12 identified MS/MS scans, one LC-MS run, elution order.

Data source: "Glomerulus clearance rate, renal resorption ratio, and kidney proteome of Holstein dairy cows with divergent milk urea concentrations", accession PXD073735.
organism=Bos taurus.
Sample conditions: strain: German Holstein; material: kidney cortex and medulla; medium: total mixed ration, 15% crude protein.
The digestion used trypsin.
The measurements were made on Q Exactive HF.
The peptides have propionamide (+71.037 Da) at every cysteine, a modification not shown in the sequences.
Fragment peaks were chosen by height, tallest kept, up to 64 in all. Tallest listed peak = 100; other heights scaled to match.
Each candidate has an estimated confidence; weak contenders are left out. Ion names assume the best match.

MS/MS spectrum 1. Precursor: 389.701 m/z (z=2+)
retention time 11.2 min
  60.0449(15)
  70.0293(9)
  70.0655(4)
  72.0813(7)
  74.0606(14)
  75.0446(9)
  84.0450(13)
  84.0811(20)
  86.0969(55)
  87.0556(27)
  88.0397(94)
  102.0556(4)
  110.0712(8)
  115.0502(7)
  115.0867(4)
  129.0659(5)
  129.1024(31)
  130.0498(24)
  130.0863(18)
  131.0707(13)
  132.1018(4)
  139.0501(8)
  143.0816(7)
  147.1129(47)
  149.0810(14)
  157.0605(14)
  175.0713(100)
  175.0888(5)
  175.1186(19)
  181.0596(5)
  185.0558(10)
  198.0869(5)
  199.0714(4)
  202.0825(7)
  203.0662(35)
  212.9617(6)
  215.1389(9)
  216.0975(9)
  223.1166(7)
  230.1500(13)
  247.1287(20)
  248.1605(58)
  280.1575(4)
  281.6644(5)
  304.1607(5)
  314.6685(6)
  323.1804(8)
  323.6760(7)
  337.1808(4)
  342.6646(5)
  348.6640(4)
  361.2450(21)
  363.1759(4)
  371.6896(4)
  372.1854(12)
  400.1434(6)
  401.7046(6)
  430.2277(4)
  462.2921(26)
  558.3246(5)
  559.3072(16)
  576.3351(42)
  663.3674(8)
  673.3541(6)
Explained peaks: 147.1129 (y1 +K); 248.1605 (y2 +T); 361.2450 (y3 +L); 462.2921 (y4 +T); 576.3351 (y5 +N); 663.3674 (y6 +S); 203.0662 (b2 +DS); 129.1024 (y1-H2O); 130.0863 (y1-NH3); 230.1500 (y2-H2O); 558.3246 (y5-H2O); 559.3072 (y5-NH3); 280.1575 (y5-NH3++); 323.1804 (y6-H2O++); 323.6760 (y6-NH3++); 185.0558 (b2-H2O); 400.1434 (b4-H2O); 88.0397 (a1); 175.0713 (a2); 198.0869 (int. NT-H2O); 202.0825 (int. SN); 215.1389 (int. TL); 216.0975 (int. NT); 430.2277 (int. NTLT); 60.0449 (imm. S); 74.0606 (imm. T); 84.0811 (imm. K-NH3); 86.0969 (imm. L/I); 87.0556 (imm. N)
First choice: DSNTLTK - 99%
Mods: none | Species: Bos taurus

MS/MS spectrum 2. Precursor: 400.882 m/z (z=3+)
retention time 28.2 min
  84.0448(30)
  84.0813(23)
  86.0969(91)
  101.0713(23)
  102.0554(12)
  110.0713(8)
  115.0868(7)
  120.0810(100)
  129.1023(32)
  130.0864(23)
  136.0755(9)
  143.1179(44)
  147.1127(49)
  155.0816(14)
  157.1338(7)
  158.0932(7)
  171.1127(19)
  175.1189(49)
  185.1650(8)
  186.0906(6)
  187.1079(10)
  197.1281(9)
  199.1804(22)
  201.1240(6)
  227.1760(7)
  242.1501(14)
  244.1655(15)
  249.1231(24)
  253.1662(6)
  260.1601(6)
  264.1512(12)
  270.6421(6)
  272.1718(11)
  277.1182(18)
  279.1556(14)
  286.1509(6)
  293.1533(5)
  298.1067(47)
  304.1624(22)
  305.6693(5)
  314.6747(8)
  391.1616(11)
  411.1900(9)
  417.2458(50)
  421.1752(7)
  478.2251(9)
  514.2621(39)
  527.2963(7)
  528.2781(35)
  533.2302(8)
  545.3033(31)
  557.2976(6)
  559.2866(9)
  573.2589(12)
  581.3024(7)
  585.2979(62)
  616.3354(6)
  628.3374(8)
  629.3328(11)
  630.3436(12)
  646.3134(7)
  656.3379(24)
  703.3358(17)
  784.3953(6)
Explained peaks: 175.1189 (y1 +R); 304.1624 (y2 +E); 417.2458 (y3 +L); 545.3033 (y4 +Q); 616.3354 (y5 +A); 514.2621 (b4); 585.2979 (b5 +A); 293.1533 (b5++); 656.3379 (b6 +A); 784.3953 (b7 +Q); 158.0932 (y1-NH3); 286.1509 (y2-H2O); 527.2963 (y4-H2O); 528.2781 (y4-NH3); 264.1512 (y4-H2O++); 253.1662 (b2-NH3); 249.1231 (b4-NH3++); 628.3374 (a6); 84.0448 (imm. E-H2O); 86.0969 (imm. L/I); 101.0713 (imm. Q); 102.0554 (imm. E)
First choice: LREDAAQLER - 99%
Mods: none | Species: Bos taurus

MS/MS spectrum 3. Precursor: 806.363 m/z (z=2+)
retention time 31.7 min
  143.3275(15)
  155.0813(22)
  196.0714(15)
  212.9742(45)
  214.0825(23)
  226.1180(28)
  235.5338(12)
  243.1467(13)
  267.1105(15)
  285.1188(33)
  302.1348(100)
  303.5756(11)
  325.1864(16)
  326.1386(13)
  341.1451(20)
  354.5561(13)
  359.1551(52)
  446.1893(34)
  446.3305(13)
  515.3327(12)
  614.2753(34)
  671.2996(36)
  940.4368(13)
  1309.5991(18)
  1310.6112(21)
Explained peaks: 302.1348 (y3 +PGE); 359.1551 (y4 +G); 446.1893 (y5 +S); 614.2753 (y7 +PA); 671.2996 (y8 +G); 1309.5991 (y14); 1310.6112 (b15); 341.1451 (y4-H2O); 214.0825 (b3-H2O); 285.1188 (b4-H2O); 155.0813 (int. GP); 226.1180 (int. PQ); 325.1864 (int. PQV)
First choice: GSSAPQVQDAGPASGPGE - 90%
Mods: none | Species: Bos taurus

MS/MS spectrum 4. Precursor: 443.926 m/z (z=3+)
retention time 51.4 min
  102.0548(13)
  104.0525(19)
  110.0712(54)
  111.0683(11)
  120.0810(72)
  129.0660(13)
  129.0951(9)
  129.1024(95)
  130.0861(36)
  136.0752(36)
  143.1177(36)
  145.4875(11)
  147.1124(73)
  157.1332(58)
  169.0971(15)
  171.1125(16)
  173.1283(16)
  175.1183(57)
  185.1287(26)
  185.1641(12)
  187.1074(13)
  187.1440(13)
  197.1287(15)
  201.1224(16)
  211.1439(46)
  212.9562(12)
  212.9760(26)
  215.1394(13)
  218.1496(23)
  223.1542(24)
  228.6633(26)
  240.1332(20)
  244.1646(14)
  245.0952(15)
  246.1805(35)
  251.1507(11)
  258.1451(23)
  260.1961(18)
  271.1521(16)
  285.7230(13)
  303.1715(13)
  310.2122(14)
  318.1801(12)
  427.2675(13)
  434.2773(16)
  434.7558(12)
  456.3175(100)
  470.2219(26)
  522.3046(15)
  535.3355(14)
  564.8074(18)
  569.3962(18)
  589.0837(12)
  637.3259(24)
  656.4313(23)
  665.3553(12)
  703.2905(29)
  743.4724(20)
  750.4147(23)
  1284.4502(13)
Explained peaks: 147.1124 (y1 +K); 246.1805 (y2 +V); 456.3175 (y4 +PL); 228.6633 (y4++); 569.3962 (y5 +L); 656.4313 (y6 +S); 743.4724 (y7 +S); 258.1451 (b2 +EK); 129.1024 (y1-H2O); 130.0861 (y1-NH3); 240.1332 (b2-H2O); 470.2219 (b4-H2O); 102.0548 (a1); 310.2122 (int. PLV)
First choice: EKTEVSSLPLVK - 99%
Mods: none | Species: Bos taurus

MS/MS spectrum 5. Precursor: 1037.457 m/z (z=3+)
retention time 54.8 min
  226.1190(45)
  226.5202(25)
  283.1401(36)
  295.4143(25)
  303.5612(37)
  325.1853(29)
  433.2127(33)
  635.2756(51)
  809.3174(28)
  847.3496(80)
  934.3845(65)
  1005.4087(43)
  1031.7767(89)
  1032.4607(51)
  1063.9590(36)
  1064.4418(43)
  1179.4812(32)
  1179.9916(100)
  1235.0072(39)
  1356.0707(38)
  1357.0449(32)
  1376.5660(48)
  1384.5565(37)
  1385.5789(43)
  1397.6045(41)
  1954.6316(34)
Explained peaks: 433.2127 (y4); 635.2756 (y6 +SD); 847.3496 (y8 +PD); 934.3845 (y9 +S); 1005.4087 (y10 +A); 1376.5660 (y13 +HSF); 1063.9590 (y21++); 1179.4812 (y23++ +GC); 1356.0707 (y26++ +PQQ); 1384.5565 (y27++ +G); 809.3174 (y16-H2O++); 1235.0072 (y24-NH3++); 325.1853 (b3-H2O); 1031.7767 (precursor-NH3+++); 226.1190 (int. PQ); 283.1401 (int. GPQ)
First choice: QTLGPQQGCGGYLTGSDHSFASPDSDSNGR - 90%
Mods: only the fixed ones | Species: Bos taurus

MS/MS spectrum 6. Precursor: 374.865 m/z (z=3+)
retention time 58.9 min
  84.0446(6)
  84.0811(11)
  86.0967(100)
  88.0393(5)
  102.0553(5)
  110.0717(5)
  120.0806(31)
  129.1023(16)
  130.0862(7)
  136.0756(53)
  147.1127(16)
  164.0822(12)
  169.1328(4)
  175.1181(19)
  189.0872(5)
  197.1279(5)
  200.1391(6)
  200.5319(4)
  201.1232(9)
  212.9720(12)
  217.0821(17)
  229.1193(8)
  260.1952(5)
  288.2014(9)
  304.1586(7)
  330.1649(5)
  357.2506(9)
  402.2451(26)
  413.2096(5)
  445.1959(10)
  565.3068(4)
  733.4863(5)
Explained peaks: 175.1181 (y1 +R); 288.2014 (y2 +I); 402.2451 (y3 +N); 565.3068 (y4 +Y); 217.0821 (b2 +SE); 330.1649 (b3 +I); 445.1959 (b4 +D); 189.0872 (a2); 201.1232 (int. ID-CO); 229.1193 (int. ID); 84.0446 (imm. E-H2O); 86.0967 (imm. L/I); 88.0393 (imm. D); 102.0553 (imm. E); 136.0756 (imm. Y)
First choice: SEIDLYNIR - 99%
Mods: none

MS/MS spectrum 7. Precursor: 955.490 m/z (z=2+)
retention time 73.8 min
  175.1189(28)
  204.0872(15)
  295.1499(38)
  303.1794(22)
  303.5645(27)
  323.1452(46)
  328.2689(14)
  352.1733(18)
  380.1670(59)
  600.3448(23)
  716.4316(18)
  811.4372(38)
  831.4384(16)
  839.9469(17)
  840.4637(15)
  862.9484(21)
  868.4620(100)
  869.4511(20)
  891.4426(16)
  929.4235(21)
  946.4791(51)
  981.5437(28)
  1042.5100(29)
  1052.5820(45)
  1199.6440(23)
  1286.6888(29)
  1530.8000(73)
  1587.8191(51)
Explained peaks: 175.1189 (y1 +R); 303.1794 (y2 +Q); 600.3448 (y5 +PTV); 811.4372 (y7 +PN); 868.4620 (y8 +G); 981.5437 (y9 +L); 1052.5820 (y10 +A); 1199.6440 (y11 +F); 1286.6888 (y12 +S); 1530.8000 (y14 +PF); 1587.8191 (y15 +G); 862.9484 (y16++ +H); 323.1452 (b4); 380.1670 (b5 +G); 929.4235 (b10); 1042.5100 (b11 +L); 295.1499 (a4); 352.1733 (a5); 946.4791 (precursor-H2O++)
First choice: AGGHGPFSFALGPNPTVQR - 99%
Mods: none | Species: Bos taurus

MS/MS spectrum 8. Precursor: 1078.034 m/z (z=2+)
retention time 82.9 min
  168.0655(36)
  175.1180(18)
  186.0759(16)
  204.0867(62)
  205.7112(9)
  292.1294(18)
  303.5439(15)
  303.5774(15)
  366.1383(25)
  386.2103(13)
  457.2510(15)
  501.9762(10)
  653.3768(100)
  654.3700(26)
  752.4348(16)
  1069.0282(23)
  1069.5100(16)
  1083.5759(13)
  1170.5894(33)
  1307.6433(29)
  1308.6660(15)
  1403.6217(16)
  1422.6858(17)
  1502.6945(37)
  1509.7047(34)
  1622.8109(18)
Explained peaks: 175.1180 (y1 +R); 386.2103 (y4 +GPG); 457.2510 (y5 +A); 653.3768 (y7 +PV); 752.4348 (y8 +V); 1083.5759 (y11 +EAM); 1170.5894 (y12 +S); 1307.6433 (y13 +H); 1422.6858 (y14 +D); 1509.7047 (y15 +S); 1622.8109 (y16 +L); 292.1294 (b3 +GFS); 1403.6217 (b13); 1502.6945 (b14 +V); 1069.0282 (precursor-H2O++); 1069.5100 (precursor-NH3++)
First choice: GFSLQLSDHSEAMVPVAGPGR - 99%
Mods: none | Species: Bos taurus

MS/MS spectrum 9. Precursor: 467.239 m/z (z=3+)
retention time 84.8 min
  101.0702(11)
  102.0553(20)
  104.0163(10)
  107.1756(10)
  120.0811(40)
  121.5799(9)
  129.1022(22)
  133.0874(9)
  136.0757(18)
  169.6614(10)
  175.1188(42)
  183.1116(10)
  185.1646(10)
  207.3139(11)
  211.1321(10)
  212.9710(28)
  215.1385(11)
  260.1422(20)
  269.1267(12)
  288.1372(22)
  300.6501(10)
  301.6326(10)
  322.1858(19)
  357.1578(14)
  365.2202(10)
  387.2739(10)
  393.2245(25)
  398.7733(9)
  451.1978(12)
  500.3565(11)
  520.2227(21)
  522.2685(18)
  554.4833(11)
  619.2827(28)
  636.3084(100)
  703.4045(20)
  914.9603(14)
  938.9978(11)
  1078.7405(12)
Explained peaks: 175.1188 (y1 +R); 322.1858 (y2 +F); 393.2245 (y3 +A); 522.2685 (y4 +E); 636.3084 (y5 +N); 288.1372 (b2 +CL); 451.1978 (b3 +Y); 619.2827 (y5-NH3); 520.2227 (b4-H2O); 260.1422 (a2); 102.0553 (imm. E); 120.0811 (imm. F); 136.0757 (imm. Y)
First choice: CLYSLINEAFR - 99%
Mods: only the fixed ones | Species: Bos taurus

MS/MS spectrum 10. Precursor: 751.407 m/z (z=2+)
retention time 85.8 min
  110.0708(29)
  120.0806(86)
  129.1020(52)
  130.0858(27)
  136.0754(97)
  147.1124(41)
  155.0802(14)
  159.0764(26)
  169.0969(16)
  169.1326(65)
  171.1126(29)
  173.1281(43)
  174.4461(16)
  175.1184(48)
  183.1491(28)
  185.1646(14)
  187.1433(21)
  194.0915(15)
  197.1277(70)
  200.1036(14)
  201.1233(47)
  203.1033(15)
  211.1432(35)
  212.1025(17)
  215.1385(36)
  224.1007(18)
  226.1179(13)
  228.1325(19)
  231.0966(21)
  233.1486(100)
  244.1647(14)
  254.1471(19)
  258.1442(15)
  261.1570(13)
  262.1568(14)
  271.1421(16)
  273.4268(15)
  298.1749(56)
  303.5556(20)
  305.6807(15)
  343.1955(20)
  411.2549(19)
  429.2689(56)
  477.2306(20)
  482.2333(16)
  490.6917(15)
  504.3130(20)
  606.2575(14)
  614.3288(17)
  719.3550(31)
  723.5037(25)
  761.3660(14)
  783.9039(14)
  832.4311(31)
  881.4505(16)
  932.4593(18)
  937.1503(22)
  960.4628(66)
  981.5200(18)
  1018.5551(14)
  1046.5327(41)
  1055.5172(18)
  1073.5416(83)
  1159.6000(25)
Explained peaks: 175.1184 (y1 +R); 477.2306 (y4 +NMG); 606.2575 (y5 +E); 719.3550 (y6 +L); 832.4311 (y7 +L); 1046.5327 (y9 +DV); 1159.6000 (y10 +L); 171.1126 (b2 +IG); 343.1955 (b4 +AT)
First choice: IGATLDVLLENMGR - 90%
Mods: none | Species: Bos taurus

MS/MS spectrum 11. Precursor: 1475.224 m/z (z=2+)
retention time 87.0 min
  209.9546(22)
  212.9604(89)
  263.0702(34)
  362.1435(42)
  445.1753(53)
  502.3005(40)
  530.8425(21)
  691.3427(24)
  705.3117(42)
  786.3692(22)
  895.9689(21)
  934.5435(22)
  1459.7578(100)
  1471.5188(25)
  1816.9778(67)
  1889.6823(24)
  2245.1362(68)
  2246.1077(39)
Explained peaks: 502.3005 (y5); 934.5435 (y9); 1459.7578 (y14); 1816.9778 (y17 +PLF); 2245.1362 (y21); 263.0702 (b2 +M(ox)D); 362.1435 (b3 +V); 705.3117 (b6 +TIE); 445.1753 (b4-H2O)
First choice: M(ox)DVTIEPSEDPLFPADELYGIVGANLK - 90%
Mods: oxidation on M1 | Species: Bos taurus

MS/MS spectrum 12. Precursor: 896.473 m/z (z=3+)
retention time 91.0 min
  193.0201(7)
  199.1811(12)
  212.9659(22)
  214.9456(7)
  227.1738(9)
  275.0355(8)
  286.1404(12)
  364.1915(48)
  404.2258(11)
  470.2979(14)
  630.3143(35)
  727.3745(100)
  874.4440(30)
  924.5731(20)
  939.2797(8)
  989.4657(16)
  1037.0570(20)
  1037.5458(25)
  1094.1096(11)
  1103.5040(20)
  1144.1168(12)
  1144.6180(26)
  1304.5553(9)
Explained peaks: 404.2258 (y3 +TQR); 630.3143 (y5 +PE); 727.3745 (y6 +P); 364.1915 (y6++); 874.4440 (y7 +F); 989.4657 (y8 +D); 1103.5040 (y9 +N); 227.1738 (b2 +IL); 470.2979 (b5 +SGV); 924.5731 (b9); 199.1811 (a2)
First choice: ILSGVILEVIAEEFANDFPPETQR - 90%
Mods: none | Species: Bos taurus